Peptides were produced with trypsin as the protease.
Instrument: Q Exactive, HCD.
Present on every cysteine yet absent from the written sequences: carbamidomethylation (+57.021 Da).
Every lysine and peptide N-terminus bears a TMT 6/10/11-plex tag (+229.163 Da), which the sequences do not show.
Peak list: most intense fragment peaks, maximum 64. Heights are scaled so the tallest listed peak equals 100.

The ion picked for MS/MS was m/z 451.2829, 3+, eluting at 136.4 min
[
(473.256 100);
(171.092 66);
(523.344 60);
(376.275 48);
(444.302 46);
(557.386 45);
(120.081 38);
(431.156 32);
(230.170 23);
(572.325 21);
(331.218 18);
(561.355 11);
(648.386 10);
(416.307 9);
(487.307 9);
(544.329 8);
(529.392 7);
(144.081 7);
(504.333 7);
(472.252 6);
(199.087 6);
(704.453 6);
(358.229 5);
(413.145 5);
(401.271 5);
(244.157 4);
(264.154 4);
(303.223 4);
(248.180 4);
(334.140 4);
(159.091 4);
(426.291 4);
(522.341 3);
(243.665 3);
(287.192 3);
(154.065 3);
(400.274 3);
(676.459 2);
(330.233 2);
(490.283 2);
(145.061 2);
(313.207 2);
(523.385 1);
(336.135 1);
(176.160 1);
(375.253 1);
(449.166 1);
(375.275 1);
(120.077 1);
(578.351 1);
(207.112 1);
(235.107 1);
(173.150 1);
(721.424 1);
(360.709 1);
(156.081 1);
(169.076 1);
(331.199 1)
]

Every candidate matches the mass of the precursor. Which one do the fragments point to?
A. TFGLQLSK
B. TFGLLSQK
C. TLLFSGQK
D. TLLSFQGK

Candidate C. Matched b and y ion counts: 4 for A, 5 for B, 8 for C and 5 for D.

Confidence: 99%
Assigned peaks:
376.275 → y1
504.333 → y2
561.355 → y3
648.386 → y4
331.218 → b1
444.302 → b2
557.386 → b3
704.453 → b4
487.307 → y2-NH3
244.157 → y2-NH3²⁺
544.329 → y3-NH3
426.291 → b2-H2O
303.223 → a1
416.307 → a2
529.392 → a3
676.459 → a4
145.061 → internal SG
207.112 → internal FS-CO
235.107 → internal FS
120.081 → F immonium
230.170 → whole tag